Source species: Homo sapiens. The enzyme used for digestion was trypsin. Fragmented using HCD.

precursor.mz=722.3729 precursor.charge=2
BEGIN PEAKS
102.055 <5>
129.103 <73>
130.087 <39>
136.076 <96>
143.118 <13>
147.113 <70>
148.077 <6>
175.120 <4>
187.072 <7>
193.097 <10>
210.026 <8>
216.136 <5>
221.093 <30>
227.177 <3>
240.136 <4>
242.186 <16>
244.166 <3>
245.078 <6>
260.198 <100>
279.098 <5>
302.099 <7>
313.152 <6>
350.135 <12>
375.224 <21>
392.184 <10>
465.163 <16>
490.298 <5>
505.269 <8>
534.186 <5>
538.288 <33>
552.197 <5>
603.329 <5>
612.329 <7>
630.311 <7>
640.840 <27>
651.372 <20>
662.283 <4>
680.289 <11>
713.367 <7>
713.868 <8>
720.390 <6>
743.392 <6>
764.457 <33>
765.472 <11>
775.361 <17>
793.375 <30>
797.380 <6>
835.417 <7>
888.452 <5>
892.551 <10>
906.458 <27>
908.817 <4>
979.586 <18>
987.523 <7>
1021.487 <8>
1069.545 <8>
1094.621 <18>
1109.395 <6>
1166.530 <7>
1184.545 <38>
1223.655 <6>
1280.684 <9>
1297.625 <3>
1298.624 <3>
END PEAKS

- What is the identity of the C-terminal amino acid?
  The residue is lysine (K).

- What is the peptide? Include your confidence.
  YGEDSKLIYDLK
Confidence: 0.99

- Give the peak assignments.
  imm. E: 102.055
y1-H2O+: 129.103
y1-NH3+: 130.087
imm. Y: 136.076
y1+: 147.113
internal GE: 187.072
a2+: 193.097
internal SK: 216.136
b2+: 221.093
internal LI: 227.177
y2-H2O+: 242.186
internal ED: 245.078
y2+: 260.198
internal YD: 279.098
internal GED: 302.099
b3+: 350.135
y3+: 375.224
internal IYD: 392.184
b4+: 465.163
y8++: 490.298
internal LIYD: 505.269
b5-H2O+: 534.186
y4+: 538.288
b5+: 552.197
y10-H2O++: 603.329
y10++: 612.329
y11++: 640.840
y5+: 651.372
b6-H2O+: 662.283
b6+: 680.289
precursor-H2O++: 713.367
precursor-NH3++: 713.868
y6+: 764.457
b7-H2O+: 775.361
b7+: 793.375
b8-H2O+: 888.452
y7+: 892.551
b8+: 906.458
y8+: 979.586
y9+: 1094.621
b10-H2O+: 1166.530
b10+: 1184.545
y10+: 1223.655
y11+: 1280.684
b11+: 1297.625
b11+ isotope: 1298.624

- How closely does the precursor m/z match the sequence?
  The deviation from the calculated m/z of 722.3719 is +1.3 ppm.

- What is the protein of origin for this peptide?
  Histidine--tRNA ligase, cytoplasmic (HARS1, P12081), residues 107 to 118.

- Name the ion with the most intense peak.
  Identity of m/z 260.198: y2+ - the last 2 residues (LK), charge 1+.

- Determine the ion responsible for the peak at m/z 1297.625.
  The ion b11+ accounts for m/z 1297.625: the first 11 residues (YGEDSKLIYDL), charge 1+.